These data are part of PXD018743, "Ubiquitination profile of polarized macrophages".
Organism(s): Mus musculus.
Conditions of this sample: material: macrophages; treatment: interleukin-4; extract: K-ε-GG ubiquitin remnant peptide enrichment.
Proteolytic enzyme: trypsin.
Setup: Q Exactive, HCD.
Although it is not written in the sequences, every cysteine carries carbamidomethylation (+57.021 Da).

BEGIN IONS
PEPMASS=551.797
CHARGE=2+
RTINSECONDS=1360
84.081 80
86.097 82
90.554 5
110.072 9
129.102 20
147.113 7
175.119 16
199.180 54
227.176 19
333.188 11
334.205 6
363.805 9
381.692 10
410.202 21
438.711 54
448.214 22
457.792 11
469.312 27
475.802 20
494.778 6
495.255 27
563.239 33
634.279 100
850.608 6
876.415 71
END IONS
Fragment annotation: y6 at 634.279; imm L/I at 86.097; y7 at 876.415; y7++ at 438.711; a2 at 199.180; y5 at 563.239; y8++ at 495.255; b3 at 469.312; y4 at 448.214; b2 at 227.176; y1 at 175.119; y3 at 333.188
Plausible peptides:
1. LLK(+114.04)ADDSAR	99%
Modifications: a diglycine remnant of ubiquitin on K3; Formula: C45H79N15O17; Monoisotopic mass: 1101.5778 Da; Backbone bonds with an ion: 7 of 8; Protein match: F-box/WD repeat-containing protein 8 (Fbxw8, Q8BIA4); Protein positions: 370-378; Taxon: Mus musculus; Precursor neutral mass: 1101.579 Da; Specificity: one end was not made by the enzyme; Order not fixed by the main ion series: S7-A8